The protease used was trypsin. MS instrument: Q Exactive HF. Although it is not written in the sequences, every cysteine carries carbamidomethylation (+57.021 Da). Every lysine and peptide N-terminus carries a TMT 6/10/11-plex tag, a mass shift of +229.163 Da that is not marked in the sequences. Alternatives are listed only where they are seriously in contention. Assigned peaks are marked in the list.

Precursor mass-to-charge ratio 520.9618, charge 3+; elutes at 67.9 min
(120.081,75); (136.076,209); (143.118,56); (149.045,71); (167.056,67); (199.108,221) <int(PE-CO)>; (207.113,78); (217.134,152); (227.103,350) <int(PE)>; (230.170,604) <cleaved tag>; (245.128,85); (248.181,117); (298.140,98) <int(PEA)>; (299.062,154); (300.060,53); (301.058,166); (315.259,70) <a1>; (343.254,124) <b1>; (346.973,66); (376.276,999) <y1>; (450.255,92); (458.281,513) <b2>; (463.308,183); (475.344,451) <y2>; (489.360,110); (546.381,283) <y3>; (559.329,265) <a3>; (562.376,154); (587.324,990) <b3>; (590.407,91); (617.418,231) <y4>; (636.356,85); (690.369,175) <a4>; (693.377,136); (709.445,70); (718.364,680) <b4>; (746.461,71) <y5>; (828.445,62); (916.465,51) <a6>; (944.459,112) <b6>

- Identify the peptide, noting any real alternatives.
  {"IDEMPEAAVK": "high, 99%"}

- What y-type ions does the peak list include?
  y1, y2, y3, y4 and y5.